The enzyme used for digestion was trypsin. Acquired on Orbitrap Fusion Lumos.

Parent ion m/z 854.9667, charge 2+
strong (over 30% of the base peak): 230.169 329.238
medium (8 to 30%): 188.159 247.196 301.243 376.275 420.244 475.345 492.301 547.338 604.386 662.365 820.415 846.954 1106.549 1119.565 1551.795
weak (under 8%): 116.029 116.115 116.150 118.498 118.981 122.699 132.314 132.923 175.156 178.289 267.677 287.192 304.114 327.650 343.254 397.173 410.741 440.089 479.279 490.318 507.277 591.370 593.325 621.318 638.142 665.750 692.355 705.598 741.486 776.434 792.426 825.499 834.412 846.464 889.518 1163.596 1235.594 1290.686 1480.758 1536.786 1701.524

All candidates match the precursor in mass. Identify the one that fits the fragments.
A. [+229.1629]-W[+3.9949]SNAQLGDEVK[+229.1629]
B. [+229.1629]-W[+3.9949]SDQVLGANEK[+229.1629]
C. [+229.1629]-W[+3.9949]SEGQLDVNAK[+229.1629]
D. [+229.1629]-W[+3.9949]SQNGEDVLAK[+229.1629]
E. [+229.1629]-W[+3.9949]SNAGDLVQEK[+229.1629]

A
b and y ions with a match: 10 for A, 3 for B, 3 for C, 3 for D and 5 for E.

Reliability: 0.90
Matched peaks:
- 230.169: intact tag
- 376.275: y1+
- 420.244: b1+
- 475.345: y2+
- 479.279: a2+
- 507.277: b2+
- 593.325: a3+
- 604.386: y3+
- 621.318: b3+
- 692.355: b4+
- 776.434: y5+
- 820.415: b5+
- 889.518: y6+